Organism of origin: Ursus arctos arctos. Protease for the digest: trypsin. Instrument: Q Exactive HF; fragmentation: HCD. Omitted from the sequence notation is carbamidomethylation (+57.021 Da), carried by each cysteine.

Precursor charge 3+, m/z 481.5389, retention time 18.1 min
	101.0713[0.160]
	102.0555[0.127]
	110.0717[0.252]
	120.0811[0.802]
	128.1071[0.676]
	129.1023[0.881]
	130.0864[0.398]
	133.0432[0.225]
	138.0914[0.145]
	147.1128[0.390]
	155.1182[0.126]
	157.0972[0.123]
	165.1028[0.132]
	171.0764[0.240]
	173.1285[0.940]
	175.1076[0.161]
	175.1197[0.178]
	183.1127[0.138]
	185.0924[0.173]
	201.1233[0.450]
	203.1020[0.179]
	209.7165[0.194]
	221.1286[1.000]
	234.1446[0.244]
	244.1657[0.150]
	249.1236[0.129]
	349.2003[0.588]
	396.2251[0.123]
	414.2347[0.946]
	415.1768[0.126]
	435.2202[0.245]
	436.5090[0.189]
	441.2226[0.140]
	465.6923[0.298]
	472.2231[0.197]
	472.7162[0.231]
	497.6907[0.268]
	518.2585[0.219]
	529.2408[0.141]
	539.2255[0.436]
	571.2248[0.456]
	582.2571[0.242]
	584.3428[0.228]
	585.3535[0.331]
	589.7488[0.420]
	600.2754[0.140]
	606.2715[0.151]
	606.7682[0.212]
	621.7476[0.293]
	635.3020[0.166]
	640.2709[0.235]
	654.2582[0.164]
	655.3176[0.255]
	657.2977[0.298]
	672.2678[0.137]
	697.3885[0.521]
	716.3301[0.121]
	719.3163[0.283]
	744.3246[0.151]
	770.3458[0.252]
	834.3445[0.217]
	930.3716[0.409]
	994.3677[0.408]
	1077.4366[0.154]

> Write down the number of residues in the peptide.
Its length is 12 residues.

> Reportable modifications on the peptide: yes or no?
Yes, this peptide has oxidation on M8.

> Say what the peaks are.
  147.1128 y1 +K
  234.1446 y2 +S
  435.2202 y4 +SN
  582.2571 y5 +M(+15.99)
  719.3163 y6 +H
  834.3445 y7 +D
  994.3677 y8 +C
  497.6907 y8^2
  571.2248 y9^2 +F
  621.7476 y10^2 +T
  672.2678 y11^2 +T
  201.1233 b2 +VT
  129.1023 y1-18
  130.0864 y1-17
  518.2585 y5-64
  655.3176 y6-64
  770.3458 y7-64
  930.3716 y8-64
  465.6923 y8-64^2
  1077.4366 y9-64
  539.2255 y9-64^2
  589.7488 y10-64^2
  640.2709 y11-64^2
  183.1127 b2-18
  173.1285 a2
  110.0717 immonium H
  120.0811 immonium F
  133.0432 immonium C(cam)

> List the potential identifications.
VTTFCDHM(+15.99)SNSK
Confidence: very strong
Other candidates: nothing close

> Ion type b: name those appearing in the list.
b2.

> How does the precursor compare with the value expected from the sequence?
With a calculated m/z of 481.5395, the error comes to -1.2 ppm.